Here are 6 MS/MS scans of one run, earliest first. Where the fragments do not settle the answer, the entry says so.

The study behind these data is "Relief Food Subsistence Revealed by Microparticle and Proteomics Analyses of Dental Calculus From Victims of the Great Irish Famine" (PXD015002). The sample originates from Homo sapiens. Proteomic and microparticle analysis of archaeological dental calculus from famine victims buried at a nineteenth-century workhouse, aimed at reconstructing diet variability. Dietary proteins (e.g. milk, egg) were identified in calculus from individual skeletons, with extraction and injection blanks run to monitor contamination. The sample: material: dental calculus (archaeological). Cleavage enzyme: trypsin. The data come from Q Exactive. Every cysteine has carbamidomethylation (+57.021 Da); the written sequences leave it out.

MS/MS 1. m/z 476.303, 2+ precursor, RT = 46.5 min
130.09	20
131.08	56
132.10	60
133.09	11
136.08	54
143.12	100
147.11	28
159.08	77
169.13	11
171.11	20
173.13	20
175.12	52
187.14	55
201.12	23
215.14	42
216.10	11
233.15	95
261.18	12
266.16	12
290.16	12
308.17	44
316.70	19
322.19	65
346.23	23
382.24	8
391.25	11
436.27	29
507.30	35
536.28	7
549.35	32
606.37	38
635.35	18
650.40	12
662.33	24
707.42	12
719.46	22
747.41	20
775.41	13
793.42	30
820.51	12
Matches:
  AVHKAVLTI, 99%
Peak annotations: y1 +I (132.10); y2 +T (233.15); y3 +L (346.23); y7++ (391.25); b2 +AV (171.11); b3 +H (308.17); b4 +K (436.27); b5 +A (507.30); b6 +V (606.37); b7 +L (719.46); b8 +T (820.51); y2-H2O (215.14); y7-H2O++ (382.24); b3-H2O (290.16); a2 (143.12); internal HK (266.16)

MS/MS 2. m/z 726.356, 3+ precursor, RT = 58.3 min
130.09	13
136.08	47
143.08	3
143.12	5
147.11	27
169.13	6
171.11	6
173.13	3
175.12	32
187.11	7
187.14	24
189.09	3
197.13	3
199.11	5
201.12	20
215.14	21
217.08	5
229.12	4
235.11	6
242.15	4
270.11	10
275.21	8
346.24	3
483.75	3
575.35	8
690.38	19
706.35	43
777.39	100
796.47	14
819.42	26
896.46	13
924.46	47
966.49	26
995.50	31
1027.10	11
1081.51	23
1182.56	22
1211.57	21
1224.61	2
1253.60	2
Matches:
  RLYGSEAFATDFQ[Deamidated]DSAAAKK, 99%
Peak annotations: y1 +K (147.11); y2 +K (275.21); y3 +A (346.24); y6 +SAA (575.35); y7 +D (690.38); y8 +Q[Deamidated] (819.42); y9 +F (966.49); y9++ (483.75); y10 +D (1081.51); y11 +T (1182.56); y12 +A (1253.60); b6 (706.35); b7 +A (777.39); b8 +F (924.46); b9 +A (995.50); b11 +TD (1211.57); y1-NH3 (130.09); a8 (896.46); internal AA (143.08); internal SE-CO (189.09); internal SE (217.08); Y immonium (136.08)

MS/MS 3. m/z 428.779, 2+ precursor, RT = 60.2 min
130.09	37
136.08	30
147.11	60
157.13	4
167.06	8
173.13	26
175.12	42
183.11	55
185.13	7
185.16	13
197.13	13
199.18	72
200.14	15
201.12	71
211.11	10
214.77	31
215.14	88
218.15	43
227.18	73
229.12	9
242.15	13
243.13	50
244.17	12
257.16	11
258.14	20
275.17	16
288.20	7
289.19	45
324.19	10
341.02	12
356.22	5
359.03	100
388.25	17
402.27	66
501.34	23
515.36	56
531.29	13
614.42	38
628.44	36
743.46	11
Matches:
  LEILLQK, 99%
Peak annotations: y1 +K (147.11); y2 +Q (275.17); y3 +L (388.25); y4 +L (501.34); y5 +I (614.42); y6 +E (743.46); b2 +LE (243.13); b3 +I (356.22); y1-NH3 (130.09); y2-H2O (257.16); y2-NH3 (258.14); a2 (215.14)

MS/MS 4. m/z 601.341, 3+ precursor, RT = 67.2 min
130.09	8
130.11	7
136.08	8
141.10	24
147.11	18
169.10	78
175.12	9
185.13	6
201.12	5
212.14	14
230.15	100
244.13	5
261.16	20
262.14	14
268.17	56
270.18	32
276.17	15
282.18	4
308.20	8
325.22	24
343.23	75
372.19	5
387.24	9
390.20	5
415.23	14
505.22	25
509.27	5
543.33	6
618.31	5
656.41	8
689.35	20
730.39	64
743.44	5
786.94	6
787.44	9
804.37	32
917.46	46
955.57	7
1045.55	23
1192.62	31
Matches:
  TKIPAVFKIDALN[Deamidated]ENK, 98%
Peak annotations: y1 +K (147.11); y2 +N (261.16); y3 +E (390.20); y4 +N[Deamidated] (505.22); y5 +L (618.31); y6 +A (689.35); y7 +D (804.37); y8 +I (917.46); y9 +K (1045.55); y10 +F (1192.62); y13++ +PAV (730.39); y14++ +I (786.94); b2 +TK (230.15); b3 +I (343.23); y1-NH3 (130.09); y2-NH3 (244.13); y3-H2O (372.19); b2-H2O (212.14); b3-H2O (325.22); internal PA-CO (141.10); internal PA (169.10); internal AL (185.13); internal PAV (268.17); internal FK (276.17); internal IPA (282.18); internal PAVF (415.23); internal PAVFK (543.33); internal PAVFKI (656.41); y14++ isotope (787.44)

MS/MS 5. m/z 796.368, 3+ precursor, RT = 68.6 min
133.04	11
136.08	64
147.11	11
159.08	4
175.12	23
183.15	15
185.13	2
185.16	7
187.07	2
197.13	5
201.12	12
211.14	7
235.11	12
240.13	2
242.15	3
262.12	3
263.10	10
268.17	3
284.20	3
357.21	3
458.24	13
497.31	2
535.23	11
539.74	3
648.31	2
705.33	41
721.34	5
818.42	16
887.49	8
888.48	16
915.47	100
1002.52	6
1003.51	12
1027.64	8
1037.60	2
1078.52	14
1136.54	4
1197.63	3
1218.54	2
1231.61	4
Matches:
  IFKGCN[Deamidated]IEN[Deamidated]ACYPLGICAER, 80%
Peak annotations: y1 +R (175.12); y4 +CAE (535.23); y5 +I (648.31); y6 +G (705.33); y7 +L (818.42); y8 +P (915.47); y8++ (458.24); y9 +Y (1078.52); b6 (721.34); b9++ +IEN[Deamidated] (539.74); internal N[Deamidated]A-CO (159.08); internal PL-CO (183.15); internal N[Deamidated]A (187.07); internal PL (211.14); internal PLG (268.17); internal LGI (284.20); C(cam) immonium (133.04); Y immonium (136.08)

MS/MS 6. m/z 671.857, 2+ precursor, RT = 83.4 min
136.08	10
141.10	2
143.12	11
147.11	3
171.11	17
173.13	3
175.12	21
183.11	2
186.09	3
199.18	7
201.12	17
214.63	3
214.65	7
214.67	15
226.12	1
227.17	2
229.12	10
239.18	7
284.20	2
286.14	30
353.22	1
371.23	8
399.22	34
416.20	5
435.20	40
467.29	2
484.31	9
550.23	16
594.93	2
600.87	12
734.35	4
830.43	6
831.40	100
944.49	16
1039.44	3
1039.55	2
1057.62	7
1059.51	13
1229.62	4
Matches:
  IGLDLPALN[Deamidated]MQ[Deamidated]R, 99%
Peak annotations: y1 +R (175.12); y3 +MQ[Deamidated] (435.20); y4 +N[Deamidated] (550.23); y6 +AL (734.35); y7 +P (831.40); y7++ (416.20); y8 +L (944.49); y9 +D (1059.51); y11 +GL (1229.62); b2 +IG (171.11); b3 +L (284.20); b4 +D (399.22); b10 (1039.55); a2 (143.12); a4 (371.23); internal LD-CO (201.12); internal LD (229.12); internal GLD (286.14)